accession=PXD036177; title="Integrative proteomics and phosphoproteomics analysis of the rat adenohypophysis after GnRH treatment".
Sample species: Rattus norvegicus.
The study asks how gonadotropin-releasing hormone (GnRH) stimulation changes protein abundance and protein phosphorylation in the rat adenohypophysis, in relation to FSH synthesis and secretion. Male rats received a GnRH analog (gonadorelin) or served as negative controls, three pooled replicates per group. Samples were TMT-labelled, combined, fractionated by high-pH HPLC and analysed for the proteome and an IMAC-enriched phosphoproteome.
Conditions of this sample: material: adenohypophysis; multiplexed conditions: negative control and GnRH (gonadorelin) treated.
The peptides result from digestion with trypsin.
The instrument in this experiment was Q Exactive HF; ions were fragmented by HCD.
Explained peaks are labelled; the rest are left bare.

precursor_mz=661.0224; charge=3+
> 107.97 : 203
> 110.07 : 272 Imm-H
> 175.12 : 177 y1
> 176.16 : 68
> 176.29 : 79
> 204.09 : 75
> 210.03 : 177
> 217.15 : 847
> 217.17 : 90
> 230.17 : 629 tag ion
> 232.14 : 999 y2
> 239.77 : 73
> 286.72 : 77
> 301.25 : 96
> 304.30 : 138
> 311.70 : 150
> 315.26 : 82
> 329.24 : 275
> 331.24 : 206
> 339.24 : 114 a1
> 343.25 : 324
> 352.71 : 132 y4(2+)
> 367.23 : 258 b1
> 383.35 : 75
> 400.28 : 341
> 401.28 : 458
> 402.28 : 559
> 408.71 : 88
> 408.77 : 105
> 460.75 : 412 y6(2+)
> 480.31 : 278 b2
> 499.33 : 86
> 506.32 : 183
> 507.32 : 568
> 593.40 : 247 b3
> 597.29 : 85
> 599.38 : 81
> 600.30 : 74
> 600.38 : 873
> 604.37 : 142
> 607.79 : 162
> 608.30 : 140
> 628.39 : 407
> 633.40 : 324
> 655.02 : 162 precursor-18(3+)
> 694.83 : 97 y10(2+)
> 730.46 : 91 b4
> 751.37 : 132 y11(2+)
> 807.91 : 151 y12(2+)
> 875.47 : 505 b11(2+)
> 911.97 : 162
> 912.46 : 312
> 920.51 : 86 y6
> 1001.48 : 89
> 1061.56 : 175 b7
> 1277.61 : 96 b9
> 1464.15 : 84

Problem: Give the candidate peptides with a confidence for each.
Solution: [TMT6plex]-HLLHESDTDK[TMT6plex]DGR (almost certain)

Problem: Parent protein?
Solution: Reticulocalbin-3 (Rcn3, I6L9G5), residues 284 to 296 (other genes whose proteins hold it: 1).

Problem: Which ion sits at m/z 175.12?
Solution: The peak at m/z 175.12 is y1: the last residue (R), charge 1+.